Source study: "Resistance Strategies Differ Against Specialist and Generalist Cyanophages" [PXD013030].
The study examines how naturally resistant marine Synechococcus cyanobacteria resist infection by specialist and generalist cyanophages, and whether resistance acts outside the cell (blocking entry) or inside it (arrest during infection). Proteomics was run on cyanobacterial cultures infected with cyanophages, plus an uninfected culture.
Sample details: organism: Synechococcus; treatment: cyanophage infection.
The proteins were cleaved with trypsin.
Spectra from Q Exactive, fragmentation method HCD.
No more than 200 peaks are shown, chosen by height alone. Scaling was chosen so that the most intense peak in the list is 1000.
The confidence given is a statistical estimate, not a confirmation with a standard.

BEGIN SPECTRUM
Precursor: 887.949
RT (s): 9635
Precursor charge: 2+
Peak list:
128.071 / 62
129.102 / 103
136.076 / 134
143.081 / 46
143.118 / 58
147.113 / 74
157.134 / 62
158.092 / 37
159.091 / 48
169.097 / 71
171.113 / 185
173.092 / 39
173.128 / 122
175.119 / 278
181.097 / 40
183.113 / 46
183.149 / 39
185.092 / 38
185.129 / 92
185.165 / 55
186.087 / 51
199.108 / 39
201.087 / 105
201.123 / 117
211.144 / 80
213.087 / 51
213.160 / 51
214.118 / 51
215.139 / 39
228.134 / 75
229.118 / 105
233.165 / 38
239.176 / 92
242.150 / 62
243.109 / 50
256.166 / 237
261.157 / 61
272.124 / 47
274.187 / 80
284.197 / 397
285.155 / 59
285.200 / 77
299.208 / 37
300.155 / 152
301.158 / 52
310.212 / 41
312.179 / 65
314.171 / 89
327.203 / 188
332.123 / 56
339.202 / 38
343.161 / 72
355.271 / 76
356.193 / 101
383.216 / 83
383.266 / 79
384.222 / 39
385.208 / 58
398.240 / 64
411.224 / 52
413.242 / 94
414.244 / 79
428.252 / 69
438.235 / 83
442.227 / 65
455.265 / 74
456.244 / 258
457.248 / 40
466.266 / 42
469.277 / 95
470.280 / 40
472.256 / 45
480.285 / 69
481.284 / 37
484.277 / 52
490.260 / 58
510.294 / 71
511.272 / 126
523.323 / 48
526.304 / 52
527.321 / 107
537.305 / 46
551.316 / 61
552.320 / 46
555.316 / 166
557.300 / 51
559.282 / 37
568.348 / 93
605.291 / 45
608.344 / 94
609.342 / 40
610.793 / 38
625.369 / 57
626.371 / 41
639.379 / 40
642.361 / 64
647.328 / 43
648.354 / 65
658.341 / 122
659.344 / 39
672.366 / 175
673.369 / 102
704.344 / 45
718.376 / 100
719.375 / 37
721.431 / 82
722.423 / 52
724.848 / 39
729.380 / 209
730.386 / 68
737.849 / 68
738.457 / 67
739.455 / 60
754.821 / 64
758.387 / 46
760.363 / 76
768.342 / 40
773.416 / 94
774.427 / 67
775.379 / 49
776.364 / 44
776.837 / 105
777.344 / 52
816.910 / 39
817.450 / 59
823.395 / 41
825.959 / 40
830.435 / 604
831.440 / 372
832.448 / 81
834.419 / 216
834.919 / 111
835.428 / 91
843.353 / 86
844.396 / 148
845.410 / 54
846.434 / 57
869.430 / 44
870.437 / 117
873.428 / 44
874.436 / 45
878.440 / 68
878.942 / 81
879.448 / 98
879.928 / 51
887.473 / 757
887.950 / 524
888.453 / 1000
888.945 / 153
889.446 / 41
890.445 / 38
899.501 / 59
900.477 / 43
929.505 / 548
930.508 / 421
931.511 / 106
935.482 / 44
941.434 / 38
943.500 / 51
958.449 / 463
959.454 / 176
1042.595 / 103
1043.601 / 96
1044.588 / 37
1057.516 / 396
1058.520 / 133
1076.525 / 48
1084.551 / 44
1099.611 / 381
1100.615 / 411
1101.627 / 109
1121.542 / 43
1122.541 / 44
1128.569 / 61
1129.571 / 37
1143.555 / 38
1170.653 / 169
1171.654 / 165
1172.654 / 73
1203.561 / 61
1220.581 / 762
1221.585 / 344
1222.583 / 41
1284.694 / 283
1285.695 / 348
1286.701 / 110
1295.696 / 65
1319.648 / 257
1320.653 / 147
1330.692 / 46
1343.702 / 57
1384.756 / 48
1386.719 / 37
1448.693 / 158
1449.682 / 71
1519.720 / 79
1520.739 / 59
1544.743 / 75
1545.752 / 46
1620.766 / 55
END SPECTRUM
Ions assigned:
m/z 888.45: prec^2+ 13C
m/z 1220.58: y(11)
m/z 887.95: prec^2+
m/z 958.45: y(9)
m/z 1057.52: y(10)
m/z 1221.59: y(11) 13C
m/z 175.12: y(1)
m/z 456.24: b(5)
m/z 1319.65: y(12)
m/z 256.17: b(3)
m/z 729.38: y(7)
m/z 327.20: b(4)
m/z 959.45: y(9) 13C
m/z 555.32: b(6)
m/z 1448.69: y(13)
m/z 888.95: prec^2+ 13C2
m/z 300.16: int AEV
m/z 1320.65: y(12) 13C
m/z 136.08: imm. Y
m/z 1058.52: y(10) 13C
m/z 511.27: y(5)
m/z 658.34: y(6)
m/z 527.32: a(6)
m/z 718.38: b(7)
m/z 879.45: prec-H2O^2+ 13C
m/z 413.24: int LAEV
m/z 314.17: int LAE
m/z 438.24: b(5)-H2O
m/z 383.22: y(3)
m/z 878.94: prec-H2O^2+
m/z 1519.72: y(14)
m/z 760.36: y(14)^2+
m/z 1449.68: y(13) 13C
m/z 428.25: a(5)
m/z 730.39: y(7) 13C
m/z 312.18: y(2)
m/z 1203.56: y(11)-NH3
m/z 1520.74: y(14) 13C
m/z 817.45: b(8)
m/z 385.21: int ALAE
m/z 301.16: int AEV 13C
m/z 143.08: b(2)
m/z 537.31: b(6)-H2O
m/z 1222.58: y(11) 13C2
m/z 889.45: prec^2+ 13C3
m/z 457.25: b(5) 13C
m/z 659.34: y(6) 13C
m/z 816.91: y(15)^2+
m/z 724.85: y(13)^2+
m/z 384.22: y(3) 13C
m/z 610.79: y(11)^2+
m/z 299.21: a(4)
m/z 719.38: b(7) 13C
m/z 158.09: y(1)-NH3
Plausible peptides:
1. AALAEVYVNDAFGAAHR - 0.99
PTMs: none
Calculated monoisotopic mass: 1773.8798 Da
Share of listed intensity explained: 38%
Bond coverage: 13 of 16